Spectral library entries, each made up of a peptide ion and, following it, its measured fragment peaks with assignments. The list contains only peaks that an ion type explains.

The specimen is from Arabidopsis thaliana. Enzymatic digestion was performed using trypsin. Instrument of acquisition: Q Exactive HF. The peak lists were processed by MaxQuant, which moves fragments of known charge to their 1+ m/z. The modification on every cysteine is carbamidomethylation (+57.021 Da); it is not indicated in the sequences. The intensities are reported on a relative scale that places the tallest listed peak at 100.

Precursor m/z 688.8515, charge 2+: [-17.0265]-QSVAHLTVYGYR
110.072 = 12% imm H; 136.075 = 2% imm Y; 175.119 = 4% y1; 181.108 = 2% int. AH-28; 209.104 = 2% int. AH
223.155 = 1% int. HL-28; 251.150 = 3% int. HL; 270.145 = 1% a3; 280.128 = 2% b3-18; 298.139 = 5% b3
321.156 = 1% y2-17; 378.178 = 1% y3-17; 395.204 = 4% y3; 478.241 = 13% a5; 506.235 = 22% b5
558.267 = 7% y4; 591.326 = 2% a6; 619.321 = 7% b6; 657.335 = 5% y5; 702.359 = 2% b7-18
720.368 = 4% b7; 758.383 = 30% y6; 801.431 = 2% b8-18; 819.435 = 2% b8; 871.467 = 28% y7
990.514 = 2% y8-18; 1008.525 = 27% y8; 1039.522 = 1% b10; 1079.563 = 7% y9; 1178.631 = 1% y10
1376.696 = 100% precursor
Match confidence: almost certain, 99%

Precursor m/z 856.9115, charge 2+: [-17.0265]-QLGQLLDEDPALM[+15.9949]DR
175.119 = 10% y1; 186.087 = 37% int. GQ; 197.128 = 3% a2; 199.180 = 4% int. LL-28; 225.124 = 6% b2
227.176 = 3% int. LL; 229.119 = 1% int. LD; 242.150 = 1% int. QL; 254.150 = 8% a3; 282.146 = 4% b3
290.146 = 6% y2; 299.171 = 35% int. LGQ; 373.184 = 1% y3-64; 382.209 = 13% a4; 410.203 = 100% b4
437.180 = 12% y3; 495.294 = 14% a5; 505.274 = 1% b5-18; 506.262 = 5% b5-17; 523.288 = 60% b5
550.266 = 7% y4; 636.376 = 7% b6; 654.358 = 25% y6-64; 718.355 = 62% y6; 751.393 = 1% b7
833.384 = 16% y7; 898.425 = 6% y8-64; 944.403 = 2% y8-18; 962.423 = 18% y8; 1013.453 = 24% y9-64
1077.450 = 57% y9; 1126.538 = 18% y10-64; 1172.535 = 1% y10-18; 1190.537 = 35% y10; 1303.616 = 12% y11
Match confidence: almost certain, 99%

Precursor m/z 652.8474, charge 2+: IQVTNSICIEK
101.071 = 2% imm Q; 129.102 = 5% y1-18; 130.086 = 4% y1-17; 147.113 = 7% y1; 173.129 = 3% int. VT-28
183.113 = 3% int. VT-18; 200.139 = 7% int. QV-28; 201.124 = 5% int. VT; 214.155 = 6% a2; 225.123 = 22% b2-17
228.135 = 4% int. QV; 242.150 = 100% b2; 258.145 = 6% y2-18; 274.122 = 2% int. IC; 276.155 = 7% y2
315.166 = 2% int. VTN; 341.218 = 14% b3; 389.239 = 5% y3; 402.197 = 2% int. VTNS; 403.166 = 2% int. CIE
474.230 = 2% y8-17^2+; 549.270 = 26% y4; 662.355 = 7% y5; 749.387 = 14% y6; 863.428 = 18% y7
964.477 = 62% y8; 1045.537 = 3% y9-18; 1046.519 = 6% y9-17; 1063.544 = 96% y9; 1173.595 = 20% y10-18
1174.578 = 9% y10-17; 1191.603 = 4% y10
Match confidence: almost certain, 99%